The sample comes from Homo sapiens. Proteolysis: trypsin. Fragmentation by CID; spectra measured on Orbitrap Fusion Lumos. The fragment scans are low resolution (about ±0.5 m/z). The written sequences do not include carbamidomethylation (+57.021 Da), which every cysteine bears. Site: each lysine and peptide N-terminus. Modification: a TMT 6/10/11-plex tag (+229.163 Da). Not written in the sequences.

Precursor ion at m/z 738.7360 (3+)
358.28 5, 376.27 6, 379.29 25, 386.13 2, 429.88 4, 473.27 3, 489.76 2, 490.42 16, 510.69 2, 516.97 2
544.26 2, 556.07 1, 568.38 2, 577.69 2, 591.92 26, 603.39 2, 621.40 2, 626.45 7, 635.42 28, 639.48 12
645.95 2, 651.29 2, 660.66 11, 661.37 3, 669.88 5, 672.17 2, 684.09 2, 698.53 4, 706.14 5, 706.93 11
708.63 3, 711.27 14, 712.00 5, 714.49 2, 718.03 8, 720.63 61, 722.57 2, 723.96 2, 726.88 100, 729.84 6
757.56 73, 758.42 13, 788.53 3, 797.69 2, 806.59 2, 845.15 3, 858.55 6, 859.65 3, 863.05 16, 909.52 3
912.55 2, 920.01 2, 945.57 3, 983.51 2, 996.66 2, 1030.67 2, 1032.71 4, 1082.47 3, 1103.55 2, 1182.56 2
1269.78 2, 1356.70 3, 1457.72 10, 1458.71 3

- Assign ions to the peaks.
  - b1+, 358.28
- y1+, 376.27
- y5++, 379.29
- y6++, 429.88
- y2+, 490.42
- y8++, 516.97
- b9++, 591.92
- y3+, 603.39
- b10-H2O++, 626.45
- b10++, 635.42
- b4+, 639.48
- y4+, 660.66
- b11-H2O++, 669.88
- a5+, 698.53
- b5-H2O+, 708.63
- b12-H2O++, 720.63
- y5+, 757.56
- y5+ 13C, 758.42
- y13++, 788.53
- y6+, 858.55
- y6+ 13C, 859.65
- b15++, 863.05
- y7+, 945.57
- y8+, 1032.71
- b9+, 1182.56
- b10+, 1269.78
- b11+, 1356.70
- b12+, 1457.72
- b12+ 13C, 1458.71

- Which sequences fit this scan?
  1. QPLASPCQASSTPGLNK, probability 99%